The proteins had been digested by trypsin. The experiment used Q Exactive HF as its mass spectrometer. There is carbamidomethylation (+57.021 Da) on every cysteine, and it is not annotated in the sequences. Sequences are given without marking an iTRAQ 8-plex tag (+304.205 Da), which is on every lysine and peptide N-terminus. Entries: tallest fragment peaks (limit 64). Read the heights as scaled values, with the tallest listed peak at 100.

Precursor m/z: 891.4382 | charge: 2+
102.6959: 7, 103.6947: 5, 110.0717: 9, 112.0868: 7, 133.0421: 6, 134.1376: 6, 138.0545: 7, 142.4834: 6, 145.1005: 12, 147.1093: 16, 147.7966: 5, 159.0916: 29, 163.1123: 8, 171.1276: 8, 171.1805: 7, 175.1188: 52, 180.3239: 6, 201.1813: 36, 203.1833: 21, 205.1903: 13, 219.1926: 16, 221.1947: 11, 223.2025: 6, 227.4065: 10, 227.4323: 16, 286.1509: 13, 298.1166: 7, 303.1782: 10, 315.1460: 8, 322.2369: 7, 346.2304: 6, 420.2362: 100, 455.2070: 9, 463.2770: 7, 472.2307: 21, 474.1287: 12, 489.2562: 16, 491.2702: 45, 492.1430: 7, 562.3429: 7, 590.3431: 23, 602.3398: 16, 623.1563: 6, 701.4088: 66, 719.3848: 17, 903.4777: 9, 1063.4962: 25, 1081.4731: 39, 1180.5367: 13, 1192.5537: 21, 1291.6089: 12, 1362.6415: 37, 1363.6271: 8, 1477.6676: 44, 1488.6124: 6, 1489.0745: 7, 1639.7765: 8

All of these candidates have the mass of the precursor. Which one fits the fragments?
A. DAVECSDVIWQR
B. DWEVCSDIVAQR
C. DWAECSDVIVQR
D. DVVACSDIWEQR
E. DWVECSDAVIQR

Answer A: DAVECSDVIWQR. How many b and y ions does each candidate match? 14 for A, 5 for B, 4 for C, 4 for D and 5 for E.

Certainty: 99%
Marked peaks:
mz,ion
420.2362,b1+
701.4088,y5+
175.1188,y1+
491.2702,b2+
1081.4731,b7+
1362.6415,y11+
159.0916,imm(W)
1063.4962,y8+
590.3431,b3+
472.2307,y3-NH3+
719.3848,b4+
602.3398,y4+
489.2562,y3+
286.1509,y2-NH3+
1180.5367,b8+
1291.6089,y10+
303.1782,y2+
315.1460,int(WQ)
112.0868,imm(R-NH3)
463.2770,a2+
562.3429,a3+
133.0421,imm(C(cam))